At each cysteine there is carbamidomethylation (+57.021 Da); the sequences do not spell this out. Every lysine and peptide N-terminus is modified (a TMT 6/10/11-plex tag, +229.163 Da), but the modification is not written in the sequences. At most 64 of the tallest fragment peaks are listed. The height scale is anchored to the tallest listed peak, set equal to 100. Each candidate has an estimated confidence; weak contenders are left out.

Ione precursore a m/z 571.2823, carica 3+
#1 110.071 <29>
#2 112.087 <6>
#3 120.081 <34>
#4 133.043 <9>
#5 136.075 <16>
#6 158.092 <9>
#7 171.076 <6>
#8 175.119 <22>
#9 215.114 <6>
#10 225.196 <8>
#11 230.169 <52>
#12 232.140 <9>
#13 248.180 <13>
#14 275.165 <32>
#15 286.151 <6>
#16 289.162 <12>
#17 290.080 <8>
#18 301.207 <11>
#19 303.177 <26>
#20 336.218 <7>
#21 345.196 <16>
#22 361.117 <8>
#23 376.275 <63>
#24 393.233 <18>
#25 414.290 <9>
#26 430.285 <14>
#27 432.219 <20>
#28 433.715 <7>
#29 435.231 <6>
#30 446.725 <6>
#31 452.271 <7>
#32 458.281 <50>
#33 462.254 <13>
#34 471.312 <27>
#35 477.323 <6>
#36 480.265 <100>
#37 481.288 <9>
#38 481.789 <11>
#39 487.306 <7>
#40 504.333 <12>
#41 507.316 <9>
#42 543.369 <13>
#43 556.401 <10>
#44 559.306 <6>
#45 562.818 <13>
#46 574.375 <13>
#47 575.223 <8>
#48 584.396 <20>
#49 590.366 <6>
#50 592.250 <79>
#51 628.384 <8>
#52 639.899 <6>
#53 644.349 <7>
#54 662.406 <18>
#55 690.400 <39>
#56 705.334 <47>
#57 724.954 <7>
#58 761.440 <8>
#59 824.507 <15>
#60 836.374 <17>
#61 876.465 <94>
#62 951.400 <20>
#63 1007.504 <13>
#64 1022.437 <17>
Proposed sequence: YSPIADMLCEAGR
Estimated probability: 0.99
Close rivals: nothing close
Mods: only the fixed ones
Monoisotopic mass: 1710.8272 Da
Explained intensity: 57%
Backbone bonds with an ion: 11 of 12
Source protein: Peroxisomal bifunctional enzyme (Ehhadh, Q9DBM2)
Organism: Mus musculus
Precursor neutral mass: 1710.825 Da
Fragment ions:
mz,ion
112.087,imm. R-NH3
133.043,imm. C(cam)
136.075,imm. Y
158.092,y1-NH3
175.119,y1
215.114,y2-NH3
230.169,whole tag
232.140,y2
286.151,y3-NH3
290.080,internal-CE
303.177,y3
361.117,internal-CEA
393.233,b1
432.219,y4
452.271,a2
462.254,b2-H2O
480.265,b2
559.306,b3-H2O
575.223,y5-NH3
592.250,y5
662.406,a4
690.400,b4
705.334,y6
761.440,b5
836.374,y7
876.465,b6
951.400,y8
1007.504,b7
1022.437,y9

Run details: Taxon: Mus musculus. The sample: strain: C57BL/6N; sex: male and female mixed in TMT set. Proteolysis was carried out with trypsin. Acquisition: HCD on Orbitrap Exploris 240.